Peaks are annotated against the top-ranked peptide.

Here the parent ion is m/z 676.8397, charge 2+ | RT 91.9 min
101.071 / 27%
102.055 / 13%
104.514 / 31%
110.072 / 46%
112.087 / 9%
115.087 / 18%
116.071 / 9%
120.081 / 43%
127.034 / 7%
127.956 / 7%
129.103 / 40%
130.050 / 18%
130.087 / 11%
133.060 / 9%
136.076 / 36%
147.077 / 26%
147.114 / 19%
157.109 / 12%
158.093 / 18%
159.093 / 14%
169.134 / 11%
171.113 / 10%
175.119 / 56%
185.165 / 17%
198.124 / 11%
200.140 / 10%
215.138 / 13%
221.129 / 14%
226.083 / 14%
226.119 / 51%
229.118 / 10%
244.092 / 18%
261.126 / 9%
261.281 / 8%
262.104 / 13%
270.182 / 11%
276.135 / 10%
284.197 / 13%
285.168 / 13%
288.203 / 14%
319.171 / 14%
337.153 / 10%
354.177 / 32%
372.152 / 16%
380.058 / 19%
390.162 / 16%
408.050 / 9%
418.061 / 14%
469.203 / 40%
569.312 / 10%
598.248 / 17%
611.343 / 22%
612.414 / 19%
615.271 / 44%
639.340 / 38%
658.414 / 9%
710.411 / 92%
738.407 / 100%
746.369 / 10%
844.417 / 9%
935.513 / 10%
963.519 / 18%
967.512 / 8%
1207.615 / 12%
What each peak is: imm(Q) (101.071); imm(R-NH3) (112.087); y1-NH3 (130.050); y1 (147.077); imm(W) (159.093); y2-H2O (244.092); y2 (262.104); b2 (285.168); internal-PQQ (354.177); y3-H2O (372.152); y3 (390.162); internal-PQQD (469.203); y5-NH3 (598.248); a5 (611.343); y5 (615.271); b5 (639.340); a6 (710.411); b6 (738.407); b8 (963.519)
ID: RQPAWVPQQDQ (99%)
Modifications: none; Precursor mass error: +1.1 ppm; Explained intensity: 43%; Bonds covered: 6 of 10; Protein's organism: Bordetella bronchiseptica; Order taken from the database: R1-Q2, P3-W5, P7-Q8

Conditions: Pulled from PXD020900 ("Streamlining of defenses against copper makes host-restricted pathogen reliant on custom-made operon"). This sample is of Bordetella bronchiseptica origin. Experimental condition: material: cells; medium: Stainer-Scholte medium. Proteolysis: trypsin. Spectrometer: Q Exactive.